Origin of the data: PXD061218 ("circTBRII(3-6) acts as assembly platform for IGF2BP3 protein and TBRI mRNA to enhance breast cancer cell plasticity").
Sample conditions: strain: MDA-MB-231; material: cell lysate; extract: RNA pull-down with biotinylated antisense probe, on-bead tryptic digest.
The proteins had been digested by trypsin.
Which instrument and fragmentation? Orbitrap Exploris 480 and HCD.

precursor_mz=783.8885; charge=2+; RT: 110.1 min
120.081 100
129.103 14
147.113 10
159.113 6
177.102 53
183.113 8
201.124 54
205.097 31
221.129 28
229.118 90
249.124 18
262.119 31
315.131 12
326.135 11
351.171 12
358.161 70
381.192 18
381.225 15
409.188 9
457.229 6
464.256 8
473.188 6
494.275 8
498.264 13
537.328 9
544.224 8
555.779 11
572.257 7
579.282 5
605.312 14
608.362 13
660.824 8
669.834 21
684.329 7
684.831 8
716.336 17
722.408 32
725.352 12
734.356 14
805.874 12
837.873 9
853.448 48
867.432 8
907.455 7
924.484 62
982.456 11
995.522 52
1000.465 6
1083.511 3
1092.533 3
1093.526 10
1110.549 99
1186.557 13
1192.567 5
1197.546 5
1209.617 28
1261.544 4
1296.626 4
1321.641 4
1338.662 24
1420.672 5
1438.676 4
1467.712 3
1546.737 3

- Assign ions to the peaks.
    147.113 y1 +K
  381.225 y3 +PH
  537.328 y4 +R
  608.362 y5 +A
  722.408 y6 +N
  853.448 y7 +M
  924.484 y8 +A
  995.522 y9 +A
  498.264 y9(2+)
  1110.549 y10 +D
  555.779 y10(2+)
  1209.617 y11 +V
  605.312 y11(2+)
  1338.662 y12 +E
  669.834 y12(2+)
  1467.712 y13 +E
  734.356 y13(2+)
  229.118 b2 +VE
  358.161 b3 +E
  457.229 b4 +V
  572.257 b5 +D
  1186.557 b11
  1420.672 b13 +PH
  129.103 y1-H2O
  907.455 y8-NH3
  1092.533 y10-H2O
  1093.526 y10-NH3
  1321.641 y12-NH3
  660.824 y12-H2O(2+)
  725.352 y13-H2O(2+)
  201.124 a2
  473.188 internal EEVD

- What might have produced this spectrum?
  #1 VEEVDAAMNARPHK (99%)

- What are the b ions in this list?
  b2, b3, b4, b5, b11 and b13.

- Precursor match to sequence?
  The expected m/z is 783.8883, making the error +0.3 ppm.

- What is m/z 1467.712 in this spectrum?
  The peak at m/z 1467.712 is assigned to y13, which represents the last 13 residues (EEVDAAMNARPHK), charge 1+.

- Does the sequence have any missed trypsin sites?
  It has none.